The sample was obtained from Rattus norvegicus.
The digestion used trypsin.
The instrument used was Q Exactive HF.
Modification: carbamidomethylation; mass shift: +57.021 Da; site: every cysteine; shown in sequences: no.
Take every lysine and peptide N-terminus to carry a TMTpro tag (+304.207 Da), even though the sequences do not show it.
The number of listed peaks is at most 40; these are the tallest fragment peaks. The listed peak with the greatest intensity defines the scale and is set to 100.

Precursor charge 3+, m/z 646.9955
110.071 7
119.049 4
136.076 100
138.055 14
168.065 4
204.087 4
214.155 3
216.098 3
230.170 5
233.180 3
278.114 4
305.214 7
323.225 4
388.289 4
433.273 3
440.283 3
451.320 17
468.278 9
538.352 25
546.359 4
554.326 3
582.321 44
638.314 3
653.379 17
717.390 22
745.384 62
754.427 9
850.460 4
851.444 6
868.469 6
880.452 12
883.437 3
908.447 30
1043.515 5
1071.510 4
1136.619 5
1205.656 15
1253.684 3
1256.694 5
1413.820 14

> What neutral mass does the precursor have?
In daltons, 1937.965, from (m/z − 1.00728) × 3.

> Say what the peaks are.
451.320 [y1] | 538.352 [y2] | 653.379 [y3] | 754.427 [y4] | 868.469 [y5] | 468.278 [b1] | 582.321 [b2] | 745.384 [b3] | 908.447 [b4] | 1071.510 [b5] | 850.460 [y5-H2O] | 851.444 [y5-NH3] | 440.283 [a1] | 554.326 [a2] | 717.390 [a3] | 880.452 [a4] | 1043.515 [a5] | 216.098 [int. NT] | 278.114 [int. NY] | 136.076 [imm(Y)] | 305.214 [tag ion]

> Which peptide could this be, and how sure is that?
YNYYYNTDSK 99%

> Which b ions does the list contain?
b1, b2, b3, b4 and b5.